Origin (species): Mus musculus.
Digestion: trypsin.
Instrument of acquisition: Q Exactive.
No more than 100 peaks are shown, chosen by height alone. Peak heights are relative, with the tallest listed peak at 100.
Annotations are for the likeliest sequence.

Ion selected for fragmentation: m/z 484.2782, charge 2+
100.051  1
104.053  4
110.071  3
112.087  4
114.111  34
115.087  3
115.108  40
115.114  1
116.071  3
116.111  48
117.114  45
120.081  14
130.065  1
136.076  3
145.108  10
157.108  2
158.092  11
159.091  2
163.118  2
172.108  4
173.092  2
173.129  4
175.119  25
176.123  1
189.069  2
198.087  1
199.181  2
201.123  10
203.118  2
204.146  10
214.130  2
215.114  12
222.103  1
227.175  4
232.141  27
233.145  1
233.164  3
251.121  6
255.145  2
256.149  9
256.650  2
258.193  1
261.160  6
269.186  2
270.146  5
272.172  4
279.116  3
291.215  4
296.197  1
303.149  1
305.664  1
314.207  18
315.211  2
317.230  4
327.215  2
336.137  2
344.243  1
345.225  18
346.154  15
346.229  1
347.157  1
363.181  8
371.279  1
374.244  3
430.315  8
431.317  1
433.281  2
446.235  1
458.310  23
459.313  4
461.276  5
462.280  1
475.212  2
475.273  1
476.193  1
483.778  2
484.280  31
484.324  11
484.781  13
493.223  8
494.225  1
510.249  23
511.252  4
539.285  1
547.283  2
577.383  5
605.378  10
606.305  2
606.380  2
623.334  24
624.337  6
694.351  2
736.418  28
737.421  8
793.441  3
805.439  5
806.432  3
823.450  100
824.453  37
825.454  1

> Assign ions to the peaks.
- Imm-M, 104.053
- Imm-R-NH3, 112.087
- reporter, 114.111
- reporter, 115.108
- reporter, 115.114
- reporter, 116.111
- reporter, 117.114
- Imm-F, 120.081
- whole tag, 145.108
- y(1)-H2O, 157.108
- y(1)-NH3, 158.092
- y(1), 175.119
- y(1) isotope, 176.123
- int(MG), 189.069
- int(LL-CO), 199.181
- a(1), 204.146
- y(2)-H2O, 214.130
- y(2)-NH3, 215.114
- int(LL), 227.175
- b(1), 232.141
- b(1) isotope, 233.145
- int(LF-CO), 233.164
- int(FM-CO), 251.121
- int(LF), 261.160
- int(FM), 279.116
- a(2), 317.230
- b(2)-H2O, 327.215
- int(FMG), 336.137
- b(2), 345.225
- y(3)-NH3, 346.154
- b(2) isotope, 346.229
- y(3)-NH3 isotope, 347.157
- y(3), 363.181
- int(LLF), 374.244
- a(3), 430.315
- a(3) isotope, 431.317
- b(3), 458.310
- b(3) isotope, 459.313
- prec-H2O++, 475.273
- prec++, 484.280
- prec++ isotope, 484.781
- y(4)-NH3, 493.223
- y(4)-NH3 isotope, 494.225
- y(4), 510.249
- y(4) isotope, 511.252
- a(4), 577.383
- b(4), 605.378
- y(5)-NH3, 606.305
- b(4) isotope, 606.380
- y(5), 623.334
- y(5) isotope, 624.337
- b(5), 736.418
- b(5) isotope, 737.421
- b(6), 793.441

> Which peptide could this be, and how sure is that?
- [+144.1021]-SLLFMGR: very strong, 99%

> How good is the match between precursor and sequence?
Calc. m/z 484.2794, error -2.5 ppm.

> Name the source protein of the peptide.
Serine (or cysteine) peptidase inhibitor, clade A (alpha-1 antiproteinase, antitrypsin), member 16 (Serpina16, D3Z660), residues 397 to 403.